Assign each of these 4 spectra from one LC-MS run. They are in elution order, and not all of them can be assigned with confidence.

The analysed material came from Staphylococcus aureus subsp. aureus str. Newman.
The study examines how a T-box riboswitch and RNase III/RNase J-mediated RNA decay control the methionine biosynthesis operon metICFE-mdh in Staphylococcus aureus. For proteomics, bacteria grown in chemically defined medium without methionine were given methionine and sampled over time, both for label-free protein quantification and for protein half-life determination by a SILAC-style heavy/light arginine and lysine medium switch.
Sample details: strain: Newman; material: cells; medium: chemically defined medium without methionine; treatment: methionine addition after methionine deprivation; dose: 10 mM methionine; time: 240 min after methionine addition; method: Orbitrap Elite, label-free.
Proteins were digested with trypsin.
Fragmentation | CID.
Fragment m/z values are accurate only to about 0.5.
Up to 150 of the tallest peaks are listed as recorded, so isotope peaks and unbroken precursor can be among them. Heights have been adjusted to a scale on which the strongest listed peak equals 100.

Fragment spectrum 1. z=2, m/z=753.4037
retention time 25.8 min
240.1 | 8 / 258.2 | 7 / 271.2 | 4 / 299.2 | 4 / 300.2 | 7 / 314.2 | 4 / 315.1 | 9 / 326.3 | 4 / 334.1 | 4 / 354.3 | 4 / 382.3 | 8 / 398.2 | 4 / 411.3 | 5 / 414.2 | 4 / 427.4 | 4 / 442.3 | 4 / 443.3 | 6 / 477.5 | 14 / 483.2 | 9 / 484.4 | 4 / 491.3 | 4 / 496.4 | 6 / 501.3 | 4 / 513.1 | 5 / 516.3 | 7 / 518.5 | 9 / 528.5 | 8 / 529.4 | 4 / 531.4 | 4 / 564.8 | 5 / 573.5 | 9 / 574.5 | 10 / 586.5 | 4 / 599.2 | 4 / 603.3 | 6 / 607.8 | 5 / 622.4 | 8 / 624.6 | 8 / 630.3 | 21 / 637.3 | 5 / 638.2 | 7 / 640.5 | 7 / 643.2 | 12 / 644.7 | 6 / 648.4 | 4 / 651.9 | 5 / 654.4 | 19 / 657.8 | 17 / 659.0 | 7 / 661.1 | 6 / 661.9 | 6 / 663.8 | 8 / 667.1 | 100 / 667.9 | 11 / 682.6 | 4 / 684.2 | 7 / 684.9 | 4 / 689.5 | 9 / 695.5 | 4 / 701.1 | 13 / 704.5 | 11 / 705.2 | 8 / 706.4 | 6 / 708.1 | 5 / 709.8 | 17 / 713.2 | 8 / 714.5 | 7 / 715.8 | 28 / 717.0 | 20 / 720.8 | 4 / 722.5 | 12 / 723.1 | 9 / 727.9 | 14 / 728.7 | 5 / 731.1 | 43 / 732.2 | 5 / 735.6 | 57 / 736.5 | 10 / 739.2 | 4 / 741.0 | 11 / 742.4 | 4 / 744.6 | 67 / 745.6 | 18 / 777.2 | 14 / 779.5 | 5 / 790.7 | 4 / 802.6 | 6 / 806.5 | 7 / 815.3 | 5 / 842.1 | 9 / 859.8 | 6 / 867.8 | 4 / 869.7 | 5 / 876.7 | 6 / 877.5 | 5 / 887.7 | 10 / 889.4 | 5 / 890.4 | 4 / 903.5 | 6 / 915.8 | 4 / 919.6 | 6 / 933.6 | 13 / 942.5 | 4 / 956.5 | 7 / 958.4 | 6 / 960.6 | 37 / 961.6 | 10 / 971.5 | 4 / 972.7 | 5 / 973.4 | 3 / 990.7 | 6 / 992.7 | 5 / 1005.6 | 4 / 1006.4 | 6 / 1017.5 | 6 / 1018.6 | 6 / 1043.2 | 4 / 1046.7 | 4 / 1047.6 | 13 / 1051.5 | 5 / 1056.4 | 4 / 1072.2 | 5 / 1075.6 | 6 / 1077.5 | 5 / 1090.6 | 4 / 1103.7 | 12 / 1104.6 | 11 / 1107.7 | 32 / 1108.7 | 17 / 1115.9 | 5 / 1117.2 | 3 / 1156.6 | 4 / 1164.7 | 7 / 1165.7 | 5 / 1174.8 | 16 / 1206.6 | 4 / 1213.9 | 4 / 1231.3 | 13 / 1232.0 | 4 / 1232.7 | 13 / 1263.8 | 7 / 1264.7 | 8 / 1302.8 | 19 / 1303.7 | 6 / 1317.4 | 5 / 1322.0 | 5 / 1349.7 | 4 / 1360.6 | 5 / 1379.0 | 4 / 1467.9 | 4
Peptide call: K[+57.0215]GGVFGTTQGLQQK
Probability correct: 0.35
Not ruled out: [+57.0215]-KGGVFGTTQGLQQK, 0.25
These differ only in where the modification sits.
What each peak is (best match): 744.6 prec-H2O 2+, 960.6 y9, 1107.7 y10, 1302.8 y13-H2O, 1108.7 y10 iso1, 933.6 b9, 1103.7 b11, 704.5 b7, 961.6 y9 iso1, 573.5 y5, 528.5 b5-H2O, 382.3 b4-NH3, 1263.8 y12, 516.3 y4, 258.2 y2-NH3, 300.2 b3, 903.5 y8, 990.7 b10, 802.6 y7, 603.3 b6, 586.5 b6-NH3, 942.5 y9-H2O

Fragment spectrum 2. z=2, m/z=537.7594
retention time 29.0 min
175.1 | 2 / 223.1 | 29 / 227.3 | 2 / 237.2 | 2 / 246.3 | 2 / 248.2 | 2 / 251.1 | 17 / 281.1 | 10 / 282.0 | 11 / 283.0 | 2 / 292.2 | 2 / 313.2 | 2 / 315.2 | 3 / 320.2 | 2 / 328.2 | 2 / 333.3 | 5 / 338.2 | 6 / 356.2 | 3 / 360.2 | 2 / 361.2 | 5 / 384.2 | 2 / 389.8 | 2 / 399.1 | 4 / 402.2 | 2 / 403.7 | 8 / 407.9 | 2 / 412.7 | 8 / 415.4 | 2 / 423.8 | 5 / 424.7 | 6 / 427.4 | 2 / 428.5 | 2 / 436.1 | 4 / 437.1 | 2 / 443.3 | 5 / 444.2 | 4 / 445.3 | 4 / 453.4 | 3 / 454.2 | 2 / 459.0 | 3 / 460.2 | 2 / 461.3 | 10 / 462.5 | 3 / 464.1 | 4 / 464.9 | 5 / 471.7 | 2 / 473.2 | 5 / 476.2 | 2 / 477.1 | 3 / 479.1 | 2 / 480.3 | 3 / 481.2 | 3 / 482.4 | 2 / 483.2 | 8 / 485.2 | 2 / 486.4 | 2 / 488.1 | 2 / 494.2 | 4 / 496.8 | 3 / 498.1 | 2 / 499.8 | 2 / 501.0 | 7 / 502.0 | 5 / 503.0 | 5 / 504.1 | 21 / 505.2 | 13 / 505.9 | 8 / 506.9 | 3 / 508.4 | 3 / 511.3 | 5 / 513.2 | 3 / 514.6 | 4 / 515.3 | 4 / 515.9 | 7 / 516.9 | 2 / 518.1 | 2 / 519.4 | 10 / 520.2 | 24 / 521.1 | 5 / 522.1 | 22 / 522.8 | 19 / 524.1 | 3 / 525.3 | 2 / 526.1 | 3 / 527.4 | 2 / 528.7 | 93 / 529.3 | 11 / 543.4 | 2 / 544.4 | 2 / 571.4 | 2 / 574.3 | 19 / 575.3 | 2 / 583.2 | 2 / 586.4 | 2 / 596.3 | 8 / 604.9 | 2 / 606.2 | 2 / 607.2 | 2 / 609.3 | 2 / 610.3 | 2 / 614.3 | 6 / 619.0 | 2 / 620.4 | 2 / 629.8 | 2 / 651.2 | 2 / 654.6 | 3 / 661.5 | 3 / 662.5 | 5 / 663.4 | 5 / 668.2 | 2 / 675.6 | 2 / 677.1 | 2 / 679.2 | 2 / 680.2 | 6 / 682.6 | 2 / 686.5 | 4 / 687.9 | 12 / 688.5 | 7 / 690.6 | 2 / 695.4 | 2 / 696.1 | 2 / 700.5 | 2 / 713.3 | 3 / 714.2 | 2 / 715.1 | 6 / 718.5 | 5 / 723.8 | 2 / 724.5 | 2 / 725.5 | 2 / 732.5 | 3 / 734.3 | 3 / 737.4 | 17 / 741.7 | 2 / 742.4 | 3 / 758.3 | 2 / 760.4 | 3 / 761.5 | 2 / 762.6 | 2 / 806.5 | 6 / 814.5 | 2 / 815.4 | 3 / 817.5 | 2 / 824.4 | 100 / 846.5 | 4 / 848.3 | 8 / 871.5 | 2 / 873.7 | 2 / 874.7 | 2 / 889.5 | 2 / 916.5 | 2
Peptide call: SYSYLQE[+57.0215]K
Probability correct: 0.60
Not ruled out: SYSYLQEK[+57.0215], 0.15
These differ only in where the modification sits.
What each peak is (best match): 824.4 y6, 528.7 prec-H2O 2+, 223.1 a2, 574.3 y4, 737.4 y5, 251.1 b2, 461.3 y3, 483.2 b4-H2O, 596.3 b5-H2O, 338.2 b3, 614.3 b5, 333.3 y2, 742.4 b6, 320.2 b3-H2O, 575.3 y4 iso1

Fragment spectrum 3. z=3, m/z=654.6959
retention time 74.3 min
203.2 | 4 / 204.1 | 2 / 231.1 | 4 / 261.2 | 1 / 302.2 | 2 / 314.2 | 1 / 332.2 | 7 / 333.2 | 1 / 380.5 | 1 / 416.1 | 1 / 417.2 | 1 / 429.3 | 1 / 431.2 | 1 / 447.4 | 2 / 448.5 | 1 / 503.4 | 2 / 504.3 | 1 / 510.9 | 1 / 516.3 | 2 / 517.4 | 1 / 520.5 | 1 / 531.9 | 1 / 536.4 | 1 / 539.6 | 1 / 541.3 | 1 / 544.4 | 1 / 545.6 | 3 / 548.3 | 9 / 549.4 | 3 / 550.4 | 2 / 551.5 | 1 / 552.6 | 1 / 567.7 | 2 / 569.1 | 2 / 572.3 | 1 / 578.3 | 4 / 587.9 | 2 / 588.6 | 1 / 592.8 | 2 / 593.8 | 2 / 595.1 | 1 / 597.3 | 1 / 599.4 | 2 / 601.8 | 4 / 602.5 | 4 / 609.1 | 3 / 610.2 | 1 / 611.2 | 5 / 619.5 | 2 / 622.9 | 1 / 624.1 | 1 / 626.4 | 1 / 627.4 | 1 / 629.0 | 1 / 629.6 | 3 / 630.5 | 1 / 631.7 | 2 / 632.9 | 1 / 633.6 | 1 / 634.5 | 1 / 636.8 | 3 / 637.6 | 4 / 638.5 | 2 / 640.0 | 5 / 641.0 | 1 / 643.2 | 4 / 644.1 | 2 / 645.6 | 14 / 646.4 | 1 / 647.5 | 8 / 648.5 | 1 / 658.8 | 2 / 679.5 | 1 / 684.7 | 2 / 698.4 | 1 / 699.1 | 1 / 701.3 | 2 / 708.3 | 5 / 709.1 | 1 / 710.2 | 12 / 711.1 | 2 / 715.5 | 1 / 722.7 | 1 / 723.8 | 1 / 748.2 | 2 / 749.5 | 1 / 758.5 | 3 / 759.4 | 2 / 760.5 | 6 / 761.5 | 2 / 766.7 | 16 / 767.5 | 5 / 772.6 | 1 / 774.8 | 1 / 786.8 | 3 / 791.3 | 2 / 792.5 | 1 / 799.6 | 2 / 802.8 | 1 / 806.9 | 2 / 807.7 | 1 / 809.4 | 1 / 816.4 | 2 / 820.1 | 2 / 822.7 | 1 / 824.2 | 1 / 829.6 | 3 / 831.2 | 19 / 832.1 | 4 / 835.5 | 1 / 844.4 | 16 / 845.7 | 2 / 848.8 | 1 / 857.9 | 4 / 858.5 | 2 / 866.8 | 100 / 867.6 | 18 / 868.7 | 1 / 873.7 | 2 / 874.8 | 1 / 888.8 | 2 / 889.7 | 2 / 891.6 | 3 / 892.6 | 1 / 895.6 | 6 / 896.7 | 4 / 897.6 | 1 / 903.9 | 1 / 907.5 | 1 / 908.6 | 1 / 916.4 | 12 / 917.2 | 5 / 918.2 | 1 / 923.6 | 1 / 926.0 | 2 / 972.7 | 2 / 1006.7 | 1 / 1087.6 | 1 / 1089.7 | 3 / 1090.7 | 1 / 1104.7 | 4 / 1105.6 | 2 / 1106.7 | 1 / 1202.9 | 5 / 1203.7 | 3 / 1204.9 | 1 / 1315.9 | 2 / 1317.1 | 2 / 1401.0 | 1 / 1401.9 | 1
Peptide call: no reliable match

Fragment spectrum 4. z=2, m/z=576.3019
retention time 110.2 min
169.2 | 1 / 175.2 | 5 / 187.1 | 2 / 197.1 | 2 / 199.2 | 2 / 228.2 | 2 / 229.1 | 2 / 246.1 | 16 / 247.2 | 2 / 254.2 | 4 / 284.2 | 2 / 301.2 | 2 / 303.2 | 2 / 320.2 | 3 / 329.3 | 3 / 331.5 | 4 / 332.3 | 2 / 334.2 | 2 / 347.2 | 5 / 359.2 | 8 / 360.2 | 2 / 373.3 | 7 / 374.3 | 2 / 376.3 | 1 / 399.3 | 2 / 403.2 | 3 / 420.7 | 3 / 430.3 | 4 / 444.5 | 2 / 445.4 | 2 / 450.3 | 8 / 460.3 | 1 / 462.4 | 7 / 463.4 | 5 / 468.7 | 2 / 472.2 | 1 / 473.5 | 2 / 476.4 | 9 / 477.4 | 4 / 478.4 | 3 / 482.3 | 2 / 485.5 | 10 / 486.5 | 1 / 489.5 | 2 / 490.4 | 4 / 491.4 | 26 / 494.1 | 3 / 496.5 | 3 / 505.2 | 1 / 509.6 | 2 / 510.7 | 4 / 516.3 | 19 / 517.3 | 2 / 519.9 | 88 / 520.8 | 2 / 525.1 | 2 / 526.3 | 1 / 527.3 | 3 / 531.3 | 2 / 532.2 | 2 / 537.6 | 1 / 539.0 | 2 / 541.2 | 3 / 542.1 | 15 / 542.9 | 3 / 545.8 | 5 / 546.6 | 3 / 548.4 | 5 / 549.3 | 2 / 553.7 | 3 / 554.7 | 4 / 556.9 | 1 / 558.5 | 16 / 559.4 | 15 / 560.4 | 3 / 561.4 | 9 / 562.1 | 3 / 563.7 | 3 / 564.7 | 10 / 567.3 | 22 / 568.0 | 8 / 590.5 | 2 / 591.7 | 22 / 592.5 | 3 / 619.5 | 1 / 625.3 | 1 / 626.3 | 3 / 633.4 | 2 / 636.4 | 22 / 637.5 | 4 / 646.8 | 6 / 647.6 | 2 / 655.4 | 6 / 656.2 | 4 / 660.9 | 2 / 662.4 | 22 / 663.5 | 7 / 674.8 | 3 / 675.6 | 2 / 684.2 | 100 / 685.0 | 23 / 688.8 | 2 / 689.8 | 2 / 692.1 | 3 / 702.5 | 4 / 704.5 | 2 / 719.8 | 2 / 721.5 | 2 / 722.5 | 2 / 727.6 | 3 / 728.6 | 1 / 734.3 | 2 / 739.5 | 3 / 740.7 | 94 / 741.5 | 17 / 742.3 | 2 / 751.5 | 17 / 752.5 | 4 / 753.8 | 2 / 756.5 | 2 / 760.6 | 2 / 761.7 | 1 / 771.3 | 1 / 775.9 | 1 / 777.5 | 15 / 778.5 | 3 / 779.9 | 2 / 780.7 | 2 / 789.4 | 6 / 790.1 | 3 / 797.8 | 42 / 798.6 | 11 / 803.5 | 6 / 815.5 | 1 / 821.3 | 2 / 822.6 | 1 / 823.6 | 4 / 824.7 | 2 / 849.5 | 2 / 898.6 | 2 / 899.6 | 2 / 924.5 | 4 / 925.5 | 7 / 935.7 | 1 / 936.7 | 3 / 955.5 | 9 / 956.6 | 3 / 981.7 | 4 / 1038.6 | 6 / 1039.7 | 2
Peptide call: unknown